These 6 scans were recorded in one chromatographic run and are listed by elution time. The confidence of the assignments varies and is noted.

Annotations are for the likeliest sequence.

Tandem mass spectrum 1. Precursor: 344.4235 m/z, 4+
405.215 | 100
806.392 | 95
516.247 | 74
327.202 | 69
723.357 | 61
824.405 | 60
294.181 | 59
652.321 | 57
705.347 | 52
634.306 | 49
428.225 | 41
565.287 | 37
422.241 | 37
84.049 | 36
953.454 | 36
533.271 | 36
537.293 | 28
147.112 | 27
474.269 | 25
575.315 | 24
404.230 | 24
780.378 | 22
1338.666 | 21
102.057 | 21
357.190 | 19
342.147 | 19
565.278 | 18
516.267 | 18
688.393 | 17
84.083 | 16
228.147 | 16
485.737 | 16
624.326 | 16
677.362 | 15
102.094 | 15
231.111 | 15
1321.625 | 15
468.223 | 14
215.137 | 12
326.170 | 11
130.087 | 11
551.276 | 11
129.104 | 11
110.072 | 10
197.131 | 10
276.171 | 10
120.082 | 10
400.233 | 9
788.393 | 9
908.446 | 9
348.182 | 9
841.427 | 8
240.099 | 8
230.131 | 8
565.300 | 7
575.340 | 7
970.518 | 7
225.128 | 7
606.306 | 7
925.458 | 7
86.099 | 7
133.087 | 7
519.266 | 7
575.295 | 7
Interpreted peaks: 147.112 y1 | 294.181 y2 | 422.241 y3 | 228.147 b2 | 357.190 b3 | 428.225 b4 | 565.287 b5 | 652.321 b6 | 723.357 b7 | 824.405 b8 | 953.454 b9 | 129.104 y1-H2O | 130.087 y1-NH3 | 276.171 y2-H2O | 404.230 y3-H2O | 405.215 y3-NH3 | 533.271 y4-H2O | 565.278 y10-H2O²⁺ | 634.306 b6-H2O | 705.347 b7-H2O | 806.392 b8-H2O | 468.223 b9-H2O²⁺ | 400.233 a4 | 537.293 a5 | 624.326 a6 | 925.458 a9 | 110.072 H immonium | 120.082 F immonium
Ranking: {"RAEAHSATEQFK": "moderate, 75%", "something else": "very low, 25%"}

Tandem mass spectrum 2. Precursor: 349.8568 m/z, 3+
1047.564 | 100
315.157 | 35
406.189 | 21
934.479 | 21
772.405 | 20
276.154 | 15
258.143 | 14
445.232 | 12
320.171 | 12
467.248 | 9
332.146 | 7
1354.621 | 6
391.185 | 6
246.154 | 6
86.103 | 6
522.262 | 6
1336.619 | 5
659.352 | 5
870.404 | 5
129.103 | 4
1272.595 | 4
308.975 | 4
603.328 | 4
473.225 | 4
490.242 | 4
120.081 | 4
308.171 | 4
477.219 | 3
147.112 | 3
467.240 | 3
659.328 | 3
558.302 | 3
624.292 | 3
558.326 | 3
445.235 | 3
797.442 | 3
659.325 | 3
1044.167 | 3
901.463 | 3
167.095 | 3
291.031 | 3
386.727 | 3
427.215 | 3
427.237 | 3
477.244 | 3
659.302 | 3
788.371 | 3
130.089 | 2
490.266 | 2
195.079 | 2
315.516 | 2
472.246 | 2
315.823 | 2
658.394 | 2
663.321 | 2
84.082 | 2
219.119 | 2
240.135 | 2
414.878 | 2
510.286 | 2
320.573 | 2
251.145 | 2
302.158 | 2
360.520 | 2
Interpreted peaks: 147.112 y1 | 276.154 y2 | 391.185 y3 | 490.242 y4 | 603.328 y5 | 308.171 b2 | 445.232 b3 | 558.326 b4 | 772.405 b6 | 901.463 b7 | 129.103 y1-H2O | 258.143 y2-H2O | 472.246 y4-H2O | 473.225 y4-NH3 | 427.215 b3-H2O | 84.082 K-NH3 immonium
Ranking: {"[Carbamidomethyl]-LHHLVDEK": "low, 45%", "LH[Carbamidomethyl]HLVDEK": "very low, 20%", "LHH[Carbamidomethyl]LVDEK": "very low, 5%", "something else": "very low, 30%"}

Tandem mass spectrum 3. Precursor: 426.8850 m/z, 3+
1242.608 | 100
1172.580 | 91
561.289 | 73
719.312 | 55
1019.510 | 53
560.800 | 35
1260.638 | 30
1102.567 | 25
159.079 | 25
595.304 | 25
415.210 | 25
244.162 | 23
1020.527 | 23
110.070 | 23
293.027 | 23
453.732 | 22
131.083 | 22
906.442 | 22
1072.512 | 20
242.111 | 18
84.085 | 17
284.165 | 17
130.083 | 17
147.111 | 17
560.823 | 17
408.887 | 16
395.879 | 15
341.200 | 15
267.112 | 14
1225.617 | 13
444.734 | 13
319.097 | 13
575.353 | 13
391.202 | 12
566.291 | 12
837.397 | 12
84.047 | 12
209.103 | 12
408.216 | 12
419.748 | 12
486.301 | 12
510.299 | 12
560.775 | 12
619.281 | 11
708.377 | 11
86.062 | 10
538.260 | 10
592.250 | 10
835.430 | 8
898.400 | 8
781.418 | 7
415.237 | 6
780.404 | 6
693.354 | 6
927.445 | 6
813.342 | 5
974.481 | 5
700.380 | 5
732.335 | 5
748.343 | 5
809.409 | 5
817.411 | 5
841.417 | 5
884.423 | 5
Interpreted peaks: 147.111 y1 | 341.200 y2 | 906.442 y7 | 453.732 y7²⁺ | 1019.510 y8 | 560.800 y9²⁺ | 159.079 b2 | 809.409 b8 | 566.291 y4-NH3 | 817.411 y6-H2O | 1102.567 y9-H2O | 242.111 b3-H2O | 131.083 a2 | 110.070 H immonium
Ranking: {"GTTIAHDIEH[Carbamidomethyl]K": "low, 55%", "something else": "low, 45%"}

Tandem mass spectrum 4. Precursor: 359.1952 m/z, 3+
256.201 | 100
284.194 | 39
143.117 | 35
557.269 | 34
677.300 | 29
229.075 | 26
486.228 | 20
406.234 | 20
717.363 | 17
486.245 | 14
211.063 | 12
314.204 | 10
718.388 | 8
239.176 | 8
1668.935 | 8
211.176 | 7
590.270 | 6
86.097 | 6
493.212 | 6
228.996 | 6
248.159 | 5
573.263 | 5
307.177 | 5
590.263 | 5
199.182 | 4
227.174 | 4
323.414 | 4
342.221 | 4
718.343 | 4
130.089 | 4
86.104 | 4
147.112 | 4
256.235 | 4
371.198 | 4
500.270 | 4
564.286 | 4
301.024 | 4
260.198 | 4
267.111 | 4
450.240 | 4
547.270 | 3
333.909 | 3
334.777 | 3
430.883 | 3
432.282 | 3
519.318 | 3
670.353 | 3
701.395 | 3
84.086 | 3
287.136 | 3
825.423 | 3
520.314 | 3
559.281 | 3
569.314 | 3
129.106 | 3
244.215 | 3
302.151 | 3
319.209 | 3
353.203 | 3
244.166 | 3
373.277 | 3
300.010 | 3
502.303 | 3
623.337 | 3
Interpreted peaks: 147.112 y1 | 248.159 y2 | 406.234 y4 | 519.318 y5 | 371.198 b3 | 486.228 b4 | 557.269 b5 | 670.353 b6 | 86.097 L/I immonium
Ranking: {"RVDDALSATK": "very high, 99%"}
Mods: none | Molecular formula: C44H78N14O17 | Order not shown by the fragments: R1-D3, S7-A8

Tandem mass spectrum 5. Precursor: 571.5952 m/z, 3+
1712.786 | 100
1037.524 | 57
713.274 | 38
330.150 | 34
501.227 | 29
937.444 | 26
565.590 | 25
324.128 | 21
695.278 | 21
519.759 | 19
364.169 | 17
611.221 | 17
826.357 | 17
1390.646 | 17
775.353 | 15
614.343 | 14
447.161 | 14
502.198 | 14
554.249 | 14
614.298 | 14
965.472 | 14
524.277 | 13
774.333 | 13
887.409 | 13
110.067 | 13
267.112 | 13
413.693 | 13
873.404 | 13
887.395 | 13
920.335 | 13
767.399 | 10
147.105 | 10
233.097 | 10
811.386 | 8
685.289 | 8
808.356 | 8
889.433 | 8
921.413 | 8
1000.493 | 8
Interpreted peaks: 364.169 y3 | 501.227 y4 | 614.298 y5 | 774.333 y6 | 887.409 y7 | 1000.493 y8 | 324.128 b2 | 713.274 b5 | 826.357 b6 | 695.278 b5-H2O | 808.356 b6-H2O | 921.413 b7-H2O | 565.590 p-H2O³⁺
Ranking: {"[Carbamidomethyl]-EHHDHIIC[Carbamidomethyl]LHC[Carbamidomethyl]GK": "low, 45%", "EH[Carbamidomethyl]HDHIIC[Carbamidomethyl]LHC[Carbamidomethyl]GK": "very low, 15%", "E[Carbamidomethyl]HHDHIIC[Carbamidomethyl]LHC[Carbamidomethyl]GK": "very low, 5%", "something else": "very low, 35%"}

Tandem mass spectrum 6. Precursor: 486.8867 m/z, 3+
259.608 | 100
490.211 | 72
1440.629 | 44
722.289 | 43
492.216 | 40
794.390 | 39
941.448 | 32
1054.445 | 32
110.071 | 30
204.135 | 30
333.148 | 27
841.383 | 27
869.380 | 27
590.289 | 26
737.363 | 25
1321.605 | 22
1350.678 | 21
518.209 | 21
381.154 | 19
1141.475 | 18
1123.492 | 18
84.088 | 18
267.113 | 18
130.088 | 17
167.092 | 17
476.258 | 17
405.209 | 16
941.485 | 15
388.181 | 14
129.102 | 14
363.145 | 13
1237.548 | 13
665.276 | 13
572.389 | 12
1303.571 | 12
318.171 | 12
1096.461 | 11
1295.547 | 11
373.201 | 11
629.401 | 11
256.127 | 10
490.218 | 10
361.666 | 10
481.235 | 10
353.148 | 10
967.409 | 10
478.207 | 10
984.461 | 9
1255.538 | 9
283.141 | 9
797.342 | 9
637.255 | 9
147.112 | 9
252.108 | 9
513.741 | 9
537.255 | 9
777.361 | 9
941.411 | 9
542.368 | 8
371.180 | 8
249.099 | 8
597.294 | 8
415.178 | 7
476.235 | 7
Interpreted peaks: 147.112 y1 | 204.135 y2 | 318.171 y3 | 405.209 y4 | 590.289 y6 | 737.363 y7 | 794.390 y8 | 941.448 y9 | 381.154 b3 | 518.209 b4 | 259.608 b4²⁺ | 665.276 b5 | 333.148 b5²⁺ | 722.289 b6 | 869.380 b7 | 492.216 b8²⁺ | 1054.445 b9 | 1141.475 b10 | 1255.538 b11 | 129.102 y1-H2O | 130.088 y1-NH3 | 388.181 y4-NH3 | 777.361 y8-NH3 | 363.145 b3-H2O | 1123.492 b10-H2O | 167.092 a1 | 490.218 a4 | 110.071 H immonium
Ranking: {"[Carbamidomethyl]-HEGHFGFNASNGK": "low, 45%", "HEGH[Carbamidomethyl]FGFNASNGK": "very low, 20%", "H[Carbamidomethyl]EGHFGFNASNGK": "very low, 5%", "something else": "very low, 30%"}

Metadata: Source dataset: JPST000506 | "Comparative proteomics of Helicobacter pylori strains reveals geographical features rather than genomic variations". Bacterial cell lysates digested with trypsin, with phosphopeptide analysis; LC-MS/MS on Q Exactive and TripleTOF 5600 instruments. The peptides result from digestion with trypsin.